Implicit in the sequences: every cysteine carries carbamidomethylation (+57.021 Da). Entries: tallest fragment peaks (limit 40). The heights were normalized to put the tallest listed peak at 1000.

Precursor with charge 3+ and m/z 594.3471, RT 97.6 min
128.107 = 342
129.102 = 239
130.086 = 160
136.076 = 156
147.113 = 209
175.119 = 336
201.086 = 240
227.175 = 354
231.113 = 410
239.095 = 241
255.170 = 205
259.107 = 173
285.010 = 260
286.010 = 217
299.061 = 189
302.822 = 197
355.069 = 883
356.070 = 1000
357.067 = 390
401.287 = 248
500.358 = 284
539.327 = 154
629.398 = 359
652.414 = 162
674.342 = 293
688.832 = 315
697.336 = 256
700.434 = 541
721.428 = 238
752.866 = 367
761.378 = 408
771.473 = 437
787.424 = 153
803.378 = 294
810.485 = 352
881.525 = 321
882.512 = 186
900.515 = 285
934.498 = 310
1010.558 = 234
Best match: [Acetyl]-RQVLLSAAEAAEVILR
How sure: 0.60
Ions assigned:
- y1+, 175.12
- y3+, 401.29
- y4+, 500.36
- b4+, 539.33
- y5+, 629.40
- b5+, 652.41
- y6+, 700.43
- b6-H2O+, 721.43
- y7+, 771.47
- b7+, 810.49
- b8+, 881.53
- y8-H2O+, 882.51
- y8+, 900.52
- b9+, 1010.56

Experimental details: Species of origin: Mus musculus. Experimental condition: strain: C57BL/6; material: jejunum enterocytes. Digestion was done with trypsin. Tandem mass spectra were obtained by HCD.